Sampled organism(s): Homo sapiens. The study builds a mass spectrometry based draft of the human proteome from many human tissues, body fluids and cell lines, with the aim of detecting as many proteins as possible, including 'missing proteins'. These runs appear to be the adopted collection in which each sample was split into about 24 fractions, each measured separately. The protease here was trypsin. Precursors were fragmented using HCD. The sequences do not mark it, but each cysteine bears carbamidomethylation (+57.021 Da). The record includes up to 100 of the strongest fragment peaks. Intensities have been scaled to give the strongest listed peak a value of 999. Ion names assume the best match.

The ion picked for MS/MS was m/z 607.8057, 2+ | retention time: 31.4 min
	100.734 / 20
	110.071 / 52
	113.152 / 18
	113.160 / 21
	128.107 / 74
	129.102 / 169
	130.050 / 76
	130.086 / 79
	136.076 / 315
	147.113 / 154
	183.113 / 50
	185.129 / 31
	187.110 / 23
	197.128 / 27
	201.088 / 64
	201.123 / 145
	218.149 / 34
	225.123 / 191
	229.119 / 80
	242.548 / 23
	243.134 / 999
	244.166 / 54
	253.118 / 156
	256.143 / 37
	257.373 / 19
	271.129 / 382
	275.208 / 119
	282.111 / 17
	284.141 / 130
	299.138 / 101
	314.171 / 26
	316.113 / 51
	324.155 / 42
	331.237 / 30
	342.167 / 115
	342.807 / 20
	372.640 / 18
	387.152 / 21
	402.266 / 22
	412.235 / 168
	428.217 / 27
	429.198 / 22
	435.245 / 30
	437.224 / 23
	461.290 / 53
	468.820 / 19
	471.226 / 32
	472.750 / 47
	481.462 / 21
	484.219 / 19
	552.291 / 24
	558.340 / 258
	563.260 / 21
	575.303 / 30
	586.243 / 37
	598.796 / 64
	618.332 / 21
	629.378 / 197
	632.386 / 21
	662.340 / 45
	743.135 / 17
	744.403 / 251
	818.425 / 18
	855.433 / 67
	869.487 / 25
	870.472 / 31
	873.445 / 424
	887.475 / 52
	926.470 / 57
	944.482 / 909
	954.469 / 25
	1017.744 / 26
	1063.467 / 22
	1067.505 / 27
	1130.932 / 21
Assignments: 147.113 is y1 +K | 275.208 is y2 +K | 461.290 is y3 +W | 558.340 is y4 +P | 629.378 is y5 +A | 744.403 is y6 +D | 873.445 is y7 +E | 437.224 is y7 2+ | 944.482 is y8 +A | 472.750 is y8 2+ | 271.129 is b2 +[+42.0106]-DL | 342.167 is b3 +A | 586.243 is b5 +ED | 129.102 is y1-H2O | 130.086 is y1-NH3 | 855.433 is y7-H2O | 428.217 is y7-H2O 2+ | 926.470 is y8-H2O | 253.118 is b2-H2O | 324.155 is b3-H2O | 130.050 is a1 | 243.134 is a2 | 314.171 is a3 | 598.796 is precursor-H2O 2+ | 185.129 is int LA | 201.088 is int AE | 256.143 is int PW-CO | 284.141 is int PW | 316.113 is int AED | 387.152 is int AEDA | 412.235 is int PWK | 429.198 is int LAED
Rank 1: [+42.0106]-DLAEDAPWKK
Certainty: 0.99
Precursor neutral mass: 1213.597 Da; Residues whose order the peaks leave open: D1-L2